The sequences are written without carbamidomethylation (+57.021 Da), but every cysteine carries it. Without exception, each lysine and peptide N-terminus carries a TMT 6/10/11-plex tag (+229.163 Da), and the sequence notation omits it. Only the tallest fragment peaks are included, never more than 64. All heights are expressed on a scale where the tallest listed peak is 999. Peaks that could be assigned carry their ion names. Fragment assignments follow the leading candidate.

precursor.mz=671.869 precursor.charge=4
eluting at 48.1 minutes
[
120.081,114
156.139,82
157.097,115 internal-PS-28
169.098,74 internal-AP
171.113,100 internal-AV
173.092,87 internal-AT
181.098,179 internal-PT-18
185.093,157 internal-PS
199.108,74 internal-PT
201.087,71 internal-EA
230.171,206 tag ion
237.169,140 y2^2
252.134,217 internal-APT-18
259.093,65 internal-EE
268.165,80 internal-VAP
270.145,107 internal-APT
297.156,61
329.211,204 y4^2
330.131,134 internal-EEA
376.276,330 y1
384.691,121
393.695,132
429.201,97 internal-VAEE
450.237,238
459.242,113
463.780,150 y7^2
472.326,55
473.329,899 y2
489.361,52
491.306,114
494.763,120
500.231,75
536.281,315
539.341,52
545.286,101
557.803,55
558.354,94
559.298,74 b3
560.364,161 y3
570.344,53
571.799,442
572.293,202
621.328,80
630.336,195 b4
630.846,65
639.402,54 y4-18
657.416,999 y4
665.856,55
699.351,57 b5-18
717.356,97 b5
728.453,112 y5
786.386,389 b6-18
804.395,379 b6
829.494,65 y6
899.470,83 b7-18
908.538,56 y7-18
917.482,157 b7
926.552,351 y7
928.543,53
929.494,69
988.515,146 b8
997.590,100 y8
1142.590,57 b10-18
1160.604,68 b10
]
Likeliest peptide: AEEASSLATAVAEEVAPTAPSPK (99%)
Modifications: only the fixed ones
Elemental formula: C111[13C]8H196N26[15N]2O41
Monoisotopic mass: 2683.4322 Da
Intensity explained: 71%
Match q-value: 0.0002
Protein: Armadillo repeat containing, X-linked 2 (Armcx2, A0A8I5ZLU9)
Location: 83-105
Organism: Rattus norvegicus
Residues the ladder does not order: A1-E3, T9-A10, V11-V15

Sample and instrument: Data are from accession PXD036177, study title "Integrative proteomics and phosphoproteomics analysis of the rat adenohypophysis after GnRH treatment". Organism(s): Rattus norvegicus. Digestion enzyme: trypsin. The instrument was Q Exactive HF, and the fragmentation method was HCD.